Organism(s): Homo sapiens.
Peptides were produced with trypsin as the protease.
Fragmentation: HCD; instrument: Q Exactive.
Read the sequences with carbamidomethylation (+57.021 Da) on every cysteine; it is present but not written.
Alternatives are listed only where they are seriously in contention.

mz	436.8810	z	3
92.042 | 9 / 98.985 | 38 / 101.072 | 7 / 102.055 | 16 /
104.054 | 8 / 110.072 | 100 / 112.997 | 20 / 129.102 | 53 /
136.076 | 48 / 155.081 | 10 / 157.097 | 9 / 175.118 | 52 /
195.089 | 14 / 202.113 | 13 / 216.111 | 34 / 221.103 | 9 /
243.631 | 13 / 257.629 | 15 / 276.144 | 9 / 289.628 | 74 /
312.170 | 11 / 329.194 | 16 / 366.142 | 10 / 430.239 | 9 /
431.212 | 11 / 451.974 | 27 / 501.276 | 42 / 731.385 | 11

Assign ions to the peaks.
175.118 -> y1; 329.194 -> y3; 430.239 -> y4; 501.276 -> y5; 731.385 -> y7; 195.089 -> b2; 431.212 -> b4; 216.111 -> b4 2+; 289.628 -> b5 2+; 276.144 -> b3-H2O; 129.102 -> internal-GV-CO; 155.081 -> internal-PG; 157.097 -> internal-GV; 104.054 -> M immonium; 110.072 -> H immonium

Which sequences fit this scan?
HGVHM[Oxidation]MVATPGR
Confidence: firm, 98%
Next best: n/a

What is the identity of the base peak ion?
The ion at m/z 110.072 is H immonium, corresponding to the immonium ion of histidine.

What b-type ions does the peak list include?
b2, b4 and b5.

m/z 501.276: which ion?
For m/z 501.276, the assignment is y5: the last 5 residues (ATPGR), charge 1+.

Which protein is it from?
Probable ATP-dependent RNA helicase DDX41 (DDX41, Q9UJV9), residues 312 to 323.